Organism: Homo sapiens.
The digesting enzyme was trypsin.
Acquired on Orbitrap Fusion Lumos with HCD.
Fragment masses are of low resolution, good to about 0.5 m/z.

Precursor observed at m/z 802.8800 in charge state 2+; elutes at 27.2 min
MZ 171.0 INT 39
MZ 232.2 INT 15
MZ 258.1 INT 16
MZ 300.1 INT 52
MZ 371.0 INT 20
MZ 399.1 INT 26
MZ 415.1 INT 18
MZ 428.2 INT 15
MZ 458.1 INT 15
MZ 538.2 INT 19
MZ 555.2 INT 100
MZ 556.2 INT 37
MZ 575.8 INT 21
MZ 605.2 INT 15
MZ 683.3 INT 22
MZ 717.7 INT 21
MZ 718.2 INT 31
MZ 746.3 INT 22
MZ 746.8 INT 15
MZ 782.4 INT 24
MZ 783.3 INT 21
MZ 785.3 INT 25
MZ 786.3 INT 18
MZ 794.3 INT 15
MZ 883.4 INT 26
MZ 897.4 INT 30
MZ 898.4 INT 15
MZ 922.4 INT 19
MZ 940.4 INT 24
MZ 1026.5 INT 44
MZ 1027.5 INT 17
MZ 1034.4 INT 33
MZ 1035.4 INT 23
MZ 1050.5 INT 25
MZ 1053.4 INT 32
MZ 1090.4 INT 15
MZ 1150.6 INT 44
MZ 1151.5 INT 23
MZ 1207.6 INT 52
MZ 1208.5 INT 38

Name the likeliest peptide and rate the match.
IGPEC[+71.0371]HDVQPPEGR
Estimated probability: 90%

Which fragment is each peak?
b2 171.0 | y2 232.2 | y4 458.1 | y5-NH3 538.2 | y5 555.2 | y5 13C 556.2 | y6 683.3 | y12 2+ 718.2 | y13 2+ 746.3 | y7 782.4 | y8 897.4 | y8 13C 898.4 | b8 922.4 | y9 1034.4 | y9 13C 1035.4 | b9 1050.5 | y10 1208.5

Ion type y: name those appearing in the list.
y2, y4, y5, y6, y7, y8, y9, y10, y12 and y13.